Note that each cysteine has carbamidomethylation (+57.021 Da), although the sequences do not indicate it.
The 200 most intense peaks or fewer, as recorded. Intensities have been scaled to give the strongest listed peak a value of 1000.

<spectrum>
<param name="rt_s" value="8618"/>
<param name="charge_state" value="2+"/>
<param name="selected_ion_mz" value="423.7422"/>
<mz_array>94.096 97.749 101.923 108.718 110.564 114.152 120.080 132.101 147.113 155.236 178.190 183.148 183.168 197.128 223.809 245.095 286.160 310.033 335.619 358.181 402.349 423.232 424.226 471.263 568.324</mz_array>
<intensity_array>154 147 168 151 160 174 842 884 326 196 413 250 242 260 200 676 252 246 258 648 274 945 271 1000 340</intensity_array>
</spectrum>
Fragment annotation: 471.263 -> b4; 132.101 -> y1; 120.080 -> immonium F; 245.095 -> b2; 358.181 -> b3; 568.324 -> b5
Ranking:
1. M[Oxidation]PIIPFL (90%)
2. MP[Oxidation]IIPFL (5%)
The fragments leave the site open.
Theoretical neutral mass: 845.4721 Da
Error: -2.7 ppm
Backbone bonds with an ion: 5 of 6
Taxon: Homo sapiens
Precursor neutral mass: 845.470 Da

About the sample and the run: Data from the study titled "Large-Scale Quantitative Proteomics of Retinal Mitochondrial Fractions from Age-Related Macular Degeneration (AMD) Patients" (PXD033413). Species sampled: Homo sapiens. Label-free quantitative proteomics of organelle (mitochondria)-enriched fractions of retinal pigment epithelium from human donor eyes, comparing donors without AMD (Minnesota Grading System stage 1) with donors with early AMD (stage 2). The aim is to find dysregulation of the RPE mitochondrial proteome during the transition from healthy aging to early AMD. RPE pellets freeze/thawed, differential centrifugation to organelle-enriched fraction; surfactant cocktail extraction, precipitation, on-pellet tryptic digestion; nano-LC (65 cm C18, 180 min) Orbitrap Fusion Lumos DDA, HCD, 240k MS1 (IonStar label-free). Sample details: material: retinal pigment epithelium, organelle-enriched fraction; clinical group: early AMD (Minnesota Grading System stage 2). Peptides were produced with trypsin as the protease. Tandem mass spectra were obtained on Orbitrap Fusion Lumos.